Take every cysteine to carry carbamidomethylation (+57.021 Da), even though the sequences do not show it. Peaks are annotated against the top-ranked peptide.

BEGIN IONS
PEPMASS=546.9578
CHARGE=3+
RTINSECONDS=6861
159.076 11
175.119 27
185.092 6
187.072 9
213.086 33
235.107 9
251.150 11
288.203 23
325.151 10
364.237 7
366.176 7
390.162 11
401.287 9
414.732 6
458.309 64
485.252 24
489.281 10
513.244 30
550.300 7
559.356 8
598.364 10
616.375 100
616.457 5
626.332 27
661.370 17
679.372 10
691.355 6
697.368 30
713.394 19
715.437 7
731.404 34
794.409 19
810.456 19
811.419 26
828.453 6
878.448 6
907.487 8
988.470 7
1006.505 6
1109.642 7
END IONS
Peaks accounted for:
y1 +R: 175.119
y2 +L: 288.203
y3 +L: 401.287
y4 +G: 458.309
y5 +T: 559.356
y6 +G: 616.375
y7 +D: 731.404
y8 +P: 828.453
y8 2+: 414.732
b4: 513.244
b5 +I: 626.332
b6 +A: 697.368
y6-H2O: 598.364
y7-H2O: 713.394
a2: 235.107
a4: 485.252
internal GT: 159.076
internal PD-CO: 185.092
internal PD: 213.086
internal LH: 251.150
internal LHI: 364.237
internal DLH: 366.176
ID: FDLHIANPDGTGLLR, probability 0.99
Modifications: none; Molecular formula: C73H115N21O22; Share of listed intensity explained: 72%; Backbone bonds with an ion: 11 of 14; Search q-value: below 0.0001; Protein match: Putative TolB protein (Bd3356, Q6MI23); Protein's organism: Bdellovibrio bacteriovorus

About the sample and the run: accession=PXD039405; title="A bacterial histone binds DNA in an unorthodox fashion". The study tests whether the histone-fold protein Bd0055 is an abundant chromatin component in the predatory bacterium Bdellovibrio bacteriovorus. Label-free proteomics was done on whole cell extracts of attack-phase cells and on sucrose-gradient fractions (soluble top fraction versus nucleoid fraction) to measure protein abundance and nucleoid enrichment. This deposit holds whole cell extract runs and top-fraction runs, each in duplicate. The sample: organism: Bdellovibrio bacteriovorus; material: cells; extract: whole cell extract; method: Q Exactive, HCD, 120 min gradient. The digesting enzyme was trypsin. MS/MS fragmentation: HCD.